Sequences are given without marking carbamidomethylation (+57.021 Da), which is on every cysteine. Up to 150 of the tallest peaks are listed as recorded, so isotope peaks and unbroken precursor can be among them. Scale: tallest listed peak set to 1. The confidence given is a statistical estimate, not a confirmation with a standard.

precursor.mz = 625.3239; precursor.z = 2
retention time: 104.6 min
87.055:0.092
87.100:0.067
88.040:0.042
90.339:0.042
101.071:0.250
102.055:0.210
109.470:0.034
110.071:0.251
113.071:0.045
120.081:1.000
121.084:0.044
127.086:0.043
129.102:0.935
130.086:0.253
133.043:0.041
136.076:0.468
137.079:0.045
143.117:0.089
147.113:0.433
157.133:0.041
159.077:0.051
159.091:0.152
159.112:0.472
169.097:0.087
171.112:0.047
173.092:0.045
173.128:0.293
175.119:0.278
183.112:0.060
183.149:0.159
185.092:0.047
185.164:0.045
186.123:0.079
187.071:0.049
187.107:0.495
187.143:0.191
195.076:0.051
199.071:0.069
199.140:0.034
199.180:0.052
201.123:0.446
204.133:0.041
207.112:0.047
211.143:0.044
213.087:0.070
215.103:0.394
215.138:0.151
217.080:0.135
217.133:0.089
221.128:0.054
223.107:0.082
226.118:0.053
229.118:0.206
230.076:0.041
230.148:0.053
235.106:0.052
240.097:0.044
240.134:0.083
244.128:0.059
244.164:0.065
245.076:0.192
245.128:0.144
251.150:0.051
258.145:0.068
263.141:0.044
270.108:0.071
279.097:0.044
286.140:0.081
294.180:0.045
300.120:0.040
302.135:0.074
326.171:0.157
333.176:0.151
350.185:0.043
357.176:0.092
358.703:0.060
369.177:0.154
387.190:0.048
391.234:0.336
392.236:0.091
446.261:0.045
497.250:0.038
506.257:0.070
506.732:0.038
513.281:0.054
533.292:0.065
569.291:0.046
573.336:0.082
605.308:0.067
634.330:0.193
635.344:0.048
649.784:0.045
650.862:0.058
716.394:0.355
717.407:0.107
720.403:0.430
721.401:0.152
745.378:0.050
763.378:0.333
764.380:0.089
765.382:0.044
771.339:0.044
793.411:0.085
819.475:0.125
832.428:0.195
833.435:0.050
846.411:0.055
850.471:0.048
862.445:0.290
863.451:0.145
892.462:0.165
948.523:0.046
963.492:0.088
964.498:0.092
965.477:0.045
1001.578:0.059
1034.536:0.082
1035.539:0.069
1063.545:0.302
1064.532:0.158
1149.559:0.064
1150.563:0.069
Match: SVDEVFAEVVR
Confidence: 0.95
Also possible: none
Modifications: none
Calculated monoisotopic mass: 1248.6350 Da
Share of listed intensity explained: 24%
Bonds covered: 6 of 10
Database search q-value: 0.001
Species: Mytilus edulis
Neutral mass: 1248.633 Da
Interpreted peaks: 120.081 imm. F, 187.107 b2, 159.112 a2, 720.403 y6, 1063.545 y9, 175.119 y1, 102.055 imm. E, 721.401 y6 13C, 819.475 y7, 169.097 b2-H2O, 573.336 y5, 302.135 b3, 948.523 y8, 121.084 imm. F 13C, 88.040 imm. D
Probable co-eluting peptide: VDATVETSLGEK [z=2] - 147.113 y1, 215.103 b2, 286.140 b3, 333.176 y3, 387.190 b4, 446.261 y4, 533.292 y5, 1034.536 y10, 1149.559 y11

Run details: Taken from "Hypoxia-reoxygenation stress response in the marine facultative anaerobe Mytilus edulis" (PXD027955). The specimen is from Mytilus edulis. The sample: material: digestive gland mitochondria; extract: phosphoprotein enrichment; treatment: normoxic control. The protein sample was treated with trypsin for digestion. The data come from Q Exactive.